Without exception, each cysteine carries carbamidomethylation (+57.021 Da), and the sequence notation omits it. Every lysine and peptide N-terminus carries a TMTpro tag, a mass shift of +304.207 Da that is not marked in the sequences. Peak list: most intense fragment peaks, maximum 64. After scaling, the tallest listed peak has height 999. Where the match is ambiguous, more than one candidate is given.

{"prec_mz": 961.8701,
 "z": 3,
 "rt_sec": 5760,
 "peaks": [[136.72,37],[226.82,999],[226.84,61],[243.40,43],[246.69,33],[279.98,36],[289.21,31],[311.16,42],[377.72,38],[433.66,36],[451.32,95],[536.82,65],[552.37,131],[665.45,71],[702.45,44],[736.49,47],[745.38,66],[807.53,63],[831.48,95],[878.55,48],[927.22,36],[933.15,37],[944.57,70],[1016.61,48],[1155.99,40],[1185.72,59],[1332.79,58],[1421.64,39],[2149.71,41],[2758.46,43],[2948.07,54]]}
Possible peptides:
- VGLGAEIAGLFSNDDELAAALTK - firm
Calculated mass: 2882.5886 Da
Precursor mass error: -0.1 ppm
Matched intensity: 28%
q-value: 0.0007
From protein: Cytosol aminopeptidase (pepA, Q6MK58)
Protein's organism: Bdellovibrio bacteriovorus
Neutral mass: 2882.588 Da
Matched peaks:
| m/z | ion |
|---|---|
| 451.32 | y1 |
| 552.37 | y2 |
| 665.45 | y3 |
| 702.45 | b5 |
| 736.49 | y4 |
| 807.53 | y5 |
| 831.48 | b6 |
| 944.57 | b7 |
| 1185.72 | b10 |
| 1332.79 | b11 |

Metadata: The biological material was derived from Bdellovibrio bacteriovorus HD100. Experimental condition: strain: HD100 and K-12 MG1655; material: cell pellet; genotype: wild type; medium: Ca/HEPES buffer. The enzyme used for digestion was trypsin. Instrument | Orbitrap Fusion Lumos.